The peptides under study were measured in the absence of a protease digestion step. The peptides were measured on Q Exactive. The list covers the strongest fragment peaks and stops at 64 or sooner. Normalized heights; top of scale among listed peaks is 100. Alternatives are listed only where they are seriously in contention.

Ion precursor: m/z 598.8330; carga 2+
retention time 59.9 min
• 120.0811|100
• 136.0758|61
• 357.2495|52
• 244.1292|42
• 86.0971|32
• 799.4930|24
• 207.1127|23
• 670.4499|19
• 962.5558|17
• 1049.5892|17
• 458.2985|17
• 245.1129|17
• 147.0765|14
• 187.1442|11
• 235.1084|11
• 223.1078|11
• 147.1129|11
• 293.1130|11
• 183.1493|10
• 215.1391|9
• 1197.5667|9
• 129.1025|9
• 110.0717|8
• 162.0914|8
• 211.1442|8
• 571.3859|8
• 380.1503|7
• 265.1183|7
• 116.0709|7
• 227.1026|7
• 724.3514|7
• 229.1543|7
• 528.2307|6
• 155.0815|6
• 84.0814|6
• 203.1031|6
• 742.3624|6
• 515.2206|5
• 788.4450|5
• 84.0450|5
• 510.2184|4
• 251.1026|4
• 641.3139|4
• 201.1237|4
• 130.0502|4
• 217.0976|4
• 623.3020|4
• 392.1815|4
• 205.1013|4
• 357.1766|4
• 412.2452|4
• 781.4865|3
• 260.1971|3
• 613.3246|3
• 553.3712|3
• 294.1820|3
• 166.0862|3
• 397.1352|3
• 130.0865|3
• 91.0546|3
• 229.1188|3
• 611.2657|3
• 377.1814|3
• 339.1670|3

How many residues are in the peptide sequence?
10 residues in total.

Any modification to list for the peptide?
No, there is none to report.

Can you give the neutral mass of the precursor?
That works out to 1195.651 Da: (m/z − 1.00728) × 2.

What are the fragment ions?
84.0450: immonium E-H2O
84.0814: immonium K-NH3
86.0971: immonium L/I
120.0811: immonium F
129.1025: y1-H2O
130.0865: y1-NH3
136.0758: immonium Y
147.1129: y1
183.1493: PL-CO internal
187.1442: LT-CO internal
201.1237: EV-CO internal
207.1127: a2
211.1442: PL internal
215.1391: LT internal
217.0976: b2-H2O
223.1078: SY-CO internal
229.1188: EV internal
235.1084: b2
251.1026: SY internal
260.1971: y2
265.1183: YE-CO internal
293.1130: YE internal
357.2495: y3
392.1815: YEV internal
458.2985: y4
553.3712: y5-H2O
571.3859: y5
670.4499: y6
781.4865: y7-H2O
799.4930: y7
962.5558: y8
1049.5892: y9

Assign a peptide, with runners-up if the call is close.
FSYEVLTPLK, near certain, 99%